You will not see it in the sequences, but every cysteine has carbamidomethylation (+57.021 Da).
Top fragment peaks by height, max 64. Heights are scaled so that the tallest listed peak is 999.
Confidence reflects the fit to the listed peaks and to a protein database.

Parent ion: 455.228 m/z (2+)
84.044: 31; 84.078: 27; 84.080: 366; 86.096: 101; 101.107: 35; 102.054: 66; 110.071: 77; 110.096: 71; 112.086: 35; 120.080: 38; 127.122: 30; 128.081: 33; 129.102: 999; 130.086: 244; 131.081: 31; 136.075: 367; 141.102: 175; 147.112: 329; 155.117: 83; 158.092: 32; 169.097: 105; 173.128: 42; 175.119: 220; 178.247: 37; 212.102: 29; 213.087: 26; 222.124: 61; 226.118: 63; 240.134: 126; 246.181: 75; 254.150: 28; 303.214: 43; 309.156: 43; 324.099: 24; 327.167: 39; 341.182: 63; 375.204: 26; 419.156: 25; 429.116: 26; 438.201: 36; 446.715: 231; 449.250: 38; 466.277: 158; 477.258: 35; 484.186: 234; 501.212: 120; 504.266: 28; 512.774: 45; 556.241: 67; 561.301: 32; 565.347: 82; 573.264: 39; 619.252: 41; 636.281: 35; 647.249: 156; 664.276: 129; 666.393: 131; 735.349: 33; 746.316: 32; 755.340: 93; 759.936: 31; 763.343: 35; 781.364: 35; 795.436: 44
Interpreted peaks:
147.112 y1 +K
246.181 y2 +V
755.340 y6
155.117 b1 +(+26)-K
341.182 b3 +GE
501.212 b4 +C
664.276 b5 +Y
763.343 b6 +V
129.102 y1-18
130.086 y1-17
484.186 b4-17
647.249 b5-17
746.316 b6-17
127.122 a1
636.281 a5
735.349 a6
446.715 precursor-17(2+)
84.044 imm. E-18
84.080 imm. K-17
101.107 imm. K
102.054 imm. E
136.075 imm. Y
Candidates, best first:
#1 (+26)-KGECYVK (confidence 0.90)
Explained intensity: 61%; Bond coverage: 5 of 6; Order taken from the database: G2-E3

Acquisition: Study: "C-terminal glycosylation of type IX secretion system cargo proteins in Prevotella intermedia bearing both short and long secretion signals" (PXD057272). The material is from Prevotella intermedia ATCC 25611 = DSM 20706. The protein sample was treated with trypsin for digestion. Data were collected on Orbitrap Fusion Lumos.